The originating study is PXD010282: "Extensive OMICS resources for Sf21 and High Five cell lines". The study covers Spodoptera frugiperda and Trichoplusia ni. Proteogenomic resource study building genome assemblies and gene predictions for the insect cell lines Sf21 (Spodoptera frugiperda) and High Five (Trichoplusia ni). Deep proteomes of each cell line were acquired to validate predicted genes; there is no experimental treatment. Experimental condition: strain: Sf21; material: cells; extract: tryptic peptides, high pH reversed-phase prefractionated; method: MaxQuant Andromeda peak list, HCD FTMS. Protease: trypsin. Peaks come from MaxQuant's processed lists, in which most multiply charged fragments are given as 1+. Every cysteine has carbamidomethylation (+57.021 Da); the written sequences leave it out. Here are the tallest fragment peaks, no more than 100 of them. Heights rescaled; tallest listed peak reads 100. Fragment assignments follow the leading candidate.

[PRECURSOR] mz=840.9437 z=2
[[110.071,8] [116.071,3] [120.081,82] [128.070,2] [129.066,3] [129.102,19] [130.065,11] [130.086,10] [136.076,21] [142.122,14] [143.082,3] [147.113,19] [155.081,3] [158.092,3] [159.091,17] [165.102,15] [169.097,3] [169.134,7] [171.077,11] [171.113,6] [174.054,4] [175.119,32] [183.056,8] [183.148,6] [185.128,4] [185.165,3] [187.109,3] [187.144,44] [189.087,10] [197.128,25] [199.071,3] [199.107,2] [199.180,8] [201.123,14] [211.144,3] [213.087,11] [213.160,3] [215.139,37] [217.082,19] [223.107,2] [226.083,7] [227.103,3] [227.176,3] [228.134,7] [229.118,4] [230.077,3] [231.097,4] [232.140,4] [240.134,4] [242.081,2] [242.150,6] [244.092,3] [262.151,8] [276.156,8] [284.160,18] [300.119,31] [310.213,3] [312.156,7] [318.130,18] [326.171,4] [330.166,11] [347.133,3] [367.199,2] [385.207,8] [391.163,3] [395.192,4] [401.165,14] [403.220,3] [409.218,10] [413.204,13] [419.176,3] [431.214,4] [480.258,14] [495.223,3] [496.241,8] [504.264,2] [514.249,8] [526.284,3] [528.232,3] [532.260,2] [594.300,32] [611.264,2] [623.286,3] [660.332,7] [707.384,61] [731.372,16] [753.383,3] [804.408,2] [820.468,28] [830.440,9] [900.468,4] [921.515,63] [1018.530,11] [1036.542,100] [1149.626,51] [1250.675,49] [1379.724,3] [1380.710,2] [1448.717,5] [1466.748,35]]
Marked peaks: y(1) at 175.119 | y(2) at 262.151 | y(3) at 409.218 | y(4) at 480.258 | y(5) at 594.300 | y(6) at 707.384 | y(7) at 820.468 | y(8) at 921.515 | y(9) at 1036.542 | y(10) at 1149.626 | y(11) at 1250.675 | y(12) at 1379.724 | y(13) at 1466.748 | b(2) at 215.139 | b(4) at 431.214 | b(5) at 532.260 | y(1)-17 at 158.092 | y(9)-18 at 1018.530 | b(2)-18 at 197.128 | b(3)-18 at 284.160 | b(4)-18 at 413.204 | b(5)-18 at 514.249 | a(2) at 187.144 | a(4) at 403.220 | a(5) at 504.264 | internal-TS-18 at 171.077 | internal-TS at 189.087 | internal-SE-18 at 199.071 | internal-IL-28 at 199.180 | internal-LD-28 at 201.123 | internal-ET-18 at 213.087 | internal-SE at 217.082 | internal-IL at 227.176 | internal-LN at 228.134 | internal-LD at 229.118 | internal-ET at 231.097 | internal-TSE-18 at 300.119 | internal-TLD-18 at 312.156 | internal-TSE at 318.130 | internal-TLD at 330.166 | internal-TSET at 419.176 | imm. F at 120.081
Assignment: ITSETLDTILNAFSR (near certain)
Mods: none
Molecular formula: C73H121N19O26
Theoretical neutral mass: 1679.8730 Da
Explained intensity: 72%
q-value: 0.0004
Measured neutral mass: 1679.873 Da
Residues the ladder does not order: I1-T2